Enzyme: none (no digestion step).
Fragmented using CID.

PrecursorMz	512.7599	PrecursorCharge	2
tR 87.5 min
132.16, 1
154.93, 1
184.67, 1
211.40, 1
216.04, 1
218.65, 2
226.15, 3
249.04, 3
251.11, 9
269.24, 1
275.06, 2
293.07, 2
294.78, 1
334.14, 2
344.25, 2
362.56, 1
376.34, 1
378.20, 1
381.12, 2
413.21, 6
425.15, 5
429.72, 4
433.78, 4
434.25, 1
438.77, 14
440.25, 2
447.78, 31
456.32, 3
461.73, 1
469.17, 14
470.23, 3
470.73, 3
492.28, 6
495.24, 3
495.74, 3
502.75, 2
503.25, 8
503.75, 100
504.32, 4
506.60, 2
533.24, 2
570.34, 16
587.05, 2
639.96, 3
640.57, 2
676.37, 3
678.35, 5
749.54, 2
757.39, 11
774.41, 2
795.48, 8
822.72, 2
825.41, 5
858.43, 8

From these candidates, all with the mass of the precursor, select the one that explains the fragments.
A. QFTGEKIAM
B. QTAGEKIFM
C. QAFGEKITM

C fits best. Count of matched b and y ions: 0 for A, 0 for B and 7 for C.

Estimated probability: 95%
Fragment assignments: y2+ at 251.11 | internal FGE at 334.14 | y7++ at 413.21 | b8-NH3++ at 429.72 | y4+ at 492.28 | precursor-H2O++ at 503.75 | b5+ at 533.24 | y6+ at 678.35 | b7-NH3+ at 757.39 | b7+ at 774.41 | y7+ at 825.41 | b8-NH3+ at 858.43